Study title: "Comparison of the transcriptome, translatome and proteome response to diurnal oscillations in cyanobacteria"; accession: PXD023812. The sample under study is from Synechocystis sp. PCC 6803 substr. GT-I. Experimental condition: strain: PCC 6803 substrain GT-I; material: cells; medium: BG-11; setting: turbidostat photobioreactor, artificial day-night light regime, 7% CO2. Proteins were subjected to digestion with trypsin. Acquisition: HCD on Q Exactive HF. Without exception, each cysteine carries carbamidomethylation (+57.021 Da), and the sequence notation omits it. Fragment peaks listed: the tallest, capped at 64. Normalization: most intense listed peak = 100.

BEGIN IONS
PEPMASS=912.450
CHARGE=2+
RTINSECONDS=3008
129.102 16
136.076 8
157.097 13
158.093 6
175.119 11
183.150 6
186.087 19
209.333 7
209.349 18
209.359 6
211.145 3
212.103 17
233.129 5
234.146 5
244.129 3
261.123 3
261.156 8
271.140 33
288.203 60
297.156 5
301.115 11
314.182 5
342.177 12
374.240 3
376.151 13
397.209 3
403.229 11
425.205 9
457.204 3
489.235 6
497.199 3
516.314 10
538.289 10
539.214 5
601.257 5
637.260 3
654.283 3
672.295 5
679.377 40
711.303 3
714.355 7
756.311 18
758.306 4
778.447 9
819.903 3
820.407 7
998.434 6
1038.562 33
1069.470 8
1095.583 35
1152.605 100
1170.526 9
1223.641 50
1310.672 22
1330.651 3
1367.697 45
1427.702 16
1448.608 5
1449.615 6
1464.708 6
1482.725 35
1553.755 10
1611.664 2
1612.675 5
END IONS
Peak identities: 1152.605 = y10+ | 288.203 = y2+ | 1223.641 = y11+ | 1367.697 = y13+ | 679.377 = y5+ | 1095.583 = y9+ | 1482.725 = y14+ | 1038.562 = y8+ | 271.140 = b3+ | 1310.672 = y12+ | 186.087 = int(NA) | 212.103 = int(GGP) | 129.102 = a2+ | 157.097 = b2+ | 342.177 = b4+ | 403.229 = y3+ | 175.119 = y1+ | 301.115 = int(NAD) | 1553.755 = y15+ | 516.314 = y4+ | 778.447 = y6+ | 136.076 = imm. Y | 158.093 = y1-NH3+ | 1464.708 = y14-H2O+ | 672.295 = b8+ | 601.257 = b7+ | 233.129 = int(PY-CO) | 314.182 = a4+ | 261.123 = int(PY) | 654.283 = b8-H2O+ | 457.204 = b5+ | 711.303 = b9-H2O+ | 497.199 = b6-NH3+
Peptide matches:
1. GVNADGSAGGPYVYLDLR: secure
Formula: C80H122N22O27
Calculated mass: 1822.8850 Da
Source protein: Succinate dehydrogenase flavoprotein subunit (frdA, P73479)
Order not fixed by the main ion series: G1-V2, P11-Y12